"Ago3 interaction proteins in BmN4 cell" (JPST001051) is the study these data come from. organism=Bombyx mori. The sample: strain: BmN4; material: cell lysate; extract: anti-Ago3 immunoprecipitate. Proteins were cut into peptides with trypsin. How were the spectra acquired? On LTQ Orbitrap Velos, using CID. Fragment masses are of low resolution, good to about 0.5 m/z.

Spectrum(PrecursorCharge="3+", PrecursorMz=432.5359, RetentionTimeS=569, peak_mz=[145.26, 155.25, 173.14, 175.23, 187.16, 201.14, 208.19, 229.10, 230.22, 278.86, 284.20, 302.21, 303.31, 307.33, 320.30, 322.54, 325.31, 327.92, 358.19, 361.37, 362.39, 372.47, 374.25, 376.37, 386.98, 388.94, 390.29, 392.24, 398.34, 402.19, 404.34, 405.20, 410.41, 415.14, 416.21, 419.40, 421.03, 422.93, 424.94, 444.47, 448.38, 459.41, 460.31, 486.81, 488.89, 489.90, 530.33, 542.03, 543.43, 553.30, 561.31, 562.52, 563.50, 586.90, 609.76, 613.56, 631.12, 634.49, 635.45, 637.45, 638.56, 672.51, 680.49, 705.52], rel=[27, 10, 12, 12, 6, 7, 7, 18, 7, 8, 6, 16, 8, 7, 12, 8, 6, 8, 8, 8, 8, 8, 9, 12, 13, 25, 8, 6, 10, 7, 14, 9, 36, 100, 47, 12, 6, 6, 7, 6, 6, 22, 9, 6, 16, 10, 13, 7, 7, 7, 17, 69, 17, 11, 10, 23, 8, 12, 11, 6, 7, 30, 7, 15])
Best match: ATM[Oxidation]LQEM[Oxidation]HFR, secure, 99%
PTMs: oxidation on M3 and oxidation on M7
Elemental formula: C54H86N16O17S2
Calculated mass: 1294.5798 Da
Error: +4.7 ppm
Bond coverage: 4 of 9
Measured neutral mass: 1294.586 Da
Order not fixed by the main ion series: A1-T2, L4-M7, H8-F9
Assigned peaks:
  145.26 a2
  155.25 b2-H2O
  173.14 b2
  175.23 y1
  302.21 b3-H2O
  320.30 b3
  410.41 b7-H2O(2+)
  419.40 b7(2+)
  459.41 y3
  460.31 y3+i
  488.89 y7(2+)
  561.31 b5 or b9(2+)
  562.52 y8(2+)